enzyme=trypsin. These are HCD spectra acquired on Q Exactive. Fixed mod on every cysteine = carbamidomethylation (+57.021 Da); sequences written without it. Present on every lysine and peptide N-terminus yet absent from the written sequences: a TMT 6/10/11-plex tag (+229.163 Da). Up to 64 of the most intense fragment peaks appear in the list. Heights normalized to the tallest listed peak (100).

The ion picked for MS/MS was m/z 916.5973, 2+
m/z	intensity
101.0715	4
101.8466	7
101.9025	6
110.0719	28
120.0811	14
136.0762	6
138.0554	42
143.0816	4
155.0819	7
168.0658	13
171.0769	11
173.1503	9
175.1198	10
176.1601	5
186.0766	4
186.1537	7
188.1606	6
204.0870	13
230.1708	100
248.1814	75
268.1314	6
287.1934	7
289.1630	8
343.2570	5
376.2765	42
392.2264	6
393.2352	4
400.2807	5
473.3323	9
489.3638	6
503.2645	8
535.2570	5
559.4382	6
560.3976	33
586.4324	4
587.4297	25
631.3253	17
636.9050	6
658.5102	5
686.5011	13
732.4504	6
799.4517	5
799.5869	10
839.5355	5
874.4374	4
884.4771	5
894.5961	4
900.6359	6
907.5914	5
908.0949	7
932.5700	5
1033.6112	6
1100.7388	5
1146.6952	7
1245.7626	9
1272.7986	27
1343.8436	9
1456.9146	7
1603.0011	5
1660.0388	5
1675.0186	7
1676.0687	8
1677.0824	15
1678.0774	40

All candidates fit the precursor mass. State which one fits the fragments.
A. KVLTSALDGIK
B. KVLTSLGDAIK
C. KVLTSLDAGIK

Which one? B, KVLTSLGDAIK. b and y ions matched to peaks: 12 for A, 17 for B and 14 for C.

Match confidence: confident
Assignments: 230.1708 = intact tag | 376.2765 = y1+ | 489.3638 = y2+ | 559.4382 = a1+ | 560.3976 = y3+ | 587.4297 = b1+ | 636.9050 = b8++ | 658.5102 = a2+ | 686.5011 = b2+ | 732.4504 = y5+ | 799.5869 = b3+ | 900.6359 = b4+ | 907.5914 = precursor-H2O++ | 908.0949 = precursor-NH3++ | 932.5700 = y7+ | 1033.6112 = y8+ | 1100.7388 = b6+ | 1146.6952 = y9+ | 1245.7626 = y10+ | 1272.7986 = b8+ | 1343.8436 = b9+ | 1456.9146 = b10+